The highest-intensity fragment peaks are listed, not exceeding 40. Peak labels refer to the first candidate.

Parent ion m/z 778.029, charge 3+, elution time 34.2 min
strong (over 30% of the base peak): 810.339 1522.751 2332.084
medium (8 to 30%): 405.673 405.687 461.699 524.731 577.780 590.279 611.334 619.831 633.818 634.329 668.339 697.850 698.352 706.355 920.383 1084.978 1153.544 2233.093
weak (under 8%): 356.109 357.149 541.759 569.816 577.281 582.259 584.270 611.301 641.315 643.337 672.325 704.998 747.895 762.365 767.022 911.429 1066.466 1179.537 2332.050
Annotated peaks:
mz,ion
357.149,y5^2
810.339,y6 +P
405.673,y6^2
1066.466,y8 +QQ
1179.537,y9 +L
590.279,y9^2
668.339,b6
1153.544,b10
577.281,b10^2
633.818,b11^2 +L
697.850,b12^2 +Q
1522.751,b13 +Q
920.383,y7-H2O
524.731,y8-H2O^2
1084.978,b18-NH3^2
2332.084,prec
698.352,b12^2 isotope
Possible peptides: {"ADDPLRLDQELQQPQT(ph)QEK": "90%"}
Bond coverage: 6 of 18; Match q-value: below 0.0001; Protein match: TP53-binding protein 1 (TP53BP1, Q12888)

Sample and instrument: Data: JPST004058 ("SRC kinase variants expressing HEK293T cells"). The sample originates from Homo sapiens. Sample conditions: strain: HEK293T; material: cell lysate; extract: TiO2 phosphopeptide enrichment; genotype: GFP only (control). Cleavage enzyme: trypsin.